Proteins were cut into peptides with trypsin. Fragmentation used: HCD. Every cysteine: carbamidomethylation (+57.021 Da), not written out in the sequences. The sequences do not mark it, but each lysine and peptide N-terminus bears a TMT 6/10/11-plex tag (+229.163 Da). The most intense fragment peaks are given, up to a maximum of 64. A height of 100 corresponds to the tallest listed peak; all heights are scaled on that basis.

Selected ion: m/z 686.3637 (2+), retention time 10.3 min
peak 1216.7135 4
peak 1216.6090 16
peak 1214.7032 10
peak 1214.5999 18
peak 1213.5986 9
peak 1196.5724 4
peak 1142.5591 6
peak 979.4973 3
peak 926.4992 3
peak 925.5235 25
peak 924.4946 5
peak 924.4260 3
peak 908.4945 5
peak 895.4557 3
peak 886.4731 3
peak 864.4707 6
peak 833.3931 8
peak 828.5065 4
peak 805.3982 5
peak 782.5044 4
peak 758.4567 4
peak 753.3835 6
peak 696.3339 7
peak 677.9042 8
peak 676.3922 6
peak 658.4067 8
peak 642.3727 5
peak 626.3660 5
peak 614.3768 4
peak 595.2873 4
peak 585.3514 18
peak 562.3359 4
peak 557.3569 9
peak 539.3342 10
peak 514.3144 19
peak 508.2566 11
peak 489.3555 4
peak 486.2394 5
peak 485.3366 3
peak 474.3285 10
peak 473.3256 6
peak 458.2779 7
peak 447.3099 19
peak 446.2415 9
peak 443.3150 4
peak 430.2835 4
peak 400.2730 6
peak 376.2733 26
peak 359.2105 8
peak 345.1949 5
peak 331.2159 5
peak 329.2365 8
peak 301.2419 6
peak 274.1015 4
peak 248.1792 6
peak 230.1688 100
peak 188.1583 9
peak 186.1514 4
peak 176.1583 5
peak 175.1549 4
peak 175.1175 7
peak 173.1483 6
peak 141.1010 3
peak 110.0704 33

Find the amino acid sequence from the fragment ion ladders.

Given a precursor m/z of 686.3637 and a charge of 2+, the neutral mass equals 1370.713 Da.

Here is the y series, read from the C-terminus and starting from water plus a proton (19.018):
y1 376.2733: +357.2555 = K(+229.16)
y2 539.3342: +163.0609 = Y
y3 676.3922: +137.0580 = H
y5 864.4707: +188.0785 = a gap that may be G + M, or S + T (this step gives no order)
y6 979.4973: +115.0266 = D
From the final y ion to the whole peptide (MH+): 392.22 = Y with the terminal +229.16

b-ion ladder, read starting at the N-terminus, from a single proton (1.007):
b2 508.2566: +507.2493 = a gap that may be D + Y, or M + M(+15.99), after taking off the terminal +229.16 (this step gives no order)
b3 595.2873: +87.0307 = S
b4 696.3339: +101.0466 = T
b5 833.3931: +137.0592 = H
Step from the last b ion to MH+ less water: 520.32 = a gap that may be K(+229.16) + Y (this step gives no order)

The match is YDSTHYK (calculated mass 1370.724 Da).

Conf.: firm, 99%
Interpreted peaks: 230.1688 (cleaved tag), 110.0704 (H immonium), 376.2733 (y1), 508.2566 (b2), 539.3342 (y2), 833.3931 (b5), 696.3339 (b4), 864.4707 (y5), 676.3922 (y3), 805.3982 (a5), 595.2873 (b3), 979.4973 (y6)